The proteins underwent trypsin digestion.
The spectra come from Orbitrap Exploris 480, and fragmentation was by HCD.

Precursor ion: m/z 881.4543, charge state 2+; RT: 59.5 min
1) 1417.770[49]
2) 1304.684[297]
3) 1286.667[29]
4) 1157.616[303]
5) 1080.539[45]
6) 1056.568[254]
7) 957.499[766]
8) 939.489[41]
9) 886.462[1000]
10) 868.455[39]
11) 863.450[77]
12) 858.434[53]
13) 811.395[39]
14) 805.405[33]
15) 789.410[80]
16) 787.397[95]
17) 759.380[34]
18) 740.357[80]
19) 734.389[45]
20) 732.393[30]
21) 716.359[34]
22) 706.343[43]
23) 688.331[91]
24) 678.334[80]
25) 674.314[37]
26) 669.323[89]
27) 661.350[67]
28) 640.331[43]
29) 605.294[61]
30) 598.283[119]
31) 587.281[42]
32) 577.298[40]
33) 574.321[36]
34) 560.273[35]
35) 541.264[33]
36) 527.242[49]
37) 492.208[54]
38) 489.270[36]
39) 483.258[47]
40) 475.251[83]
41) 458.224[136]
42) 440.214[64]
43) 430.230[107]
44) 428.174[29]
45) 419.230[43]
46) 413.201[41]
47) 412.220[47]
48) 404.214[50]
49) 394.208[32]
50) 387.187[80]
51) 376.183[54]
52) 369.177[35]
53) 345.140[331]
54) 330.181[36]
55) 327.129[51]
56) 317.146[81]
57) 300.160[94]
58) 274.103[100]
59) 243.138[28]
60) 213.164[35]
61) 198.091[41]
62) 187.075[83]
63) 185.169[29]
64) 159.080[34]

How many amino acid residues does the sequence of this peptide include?
19 amino acid residues.

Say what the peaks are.
y4 = 404.21, y5 +A = 475.25, y6 +V = 574.32, y7 +S = 661.35, y8 +A = 732.39, y9 +G = 789.41, y10 +P = 886.46, y11 +A = 957.50, y12 +V = 1056.57, y13 +T = 1157.62, y14 +F = 1304.68, y15 +I = 1417.77, b4 = 345.14, b5 +I = 458.22, b6 +F = 605.29, b7 +T = 706.34, b8 +V = 805.41, y4-NH3 = 387.19, y10-H2O = 868.46, y11-H2O = 939.49, y14-H2O = 1286.67, b4-H2O = 327.13, b5-H2O = 440.21, b6-H2O = 587.28, b7-H2O = 688.33, b8-H2O = 787.40, b9-H2O = 858.43, a4 = 317.15, a5 = 430.23, a6 = 577.30, internal-SGE = 274.10, internal-PGASV = 412.22, internal-FTVA = 419.23, internal-PGASVA = 483.26

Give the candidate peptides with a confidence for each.
#1 ASGEIFTVAPGASVADAAK, probability 0.99

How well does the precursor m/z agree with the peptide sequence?
The calculated m/z comes out at 881.4545, for an error of -0.2 ppm.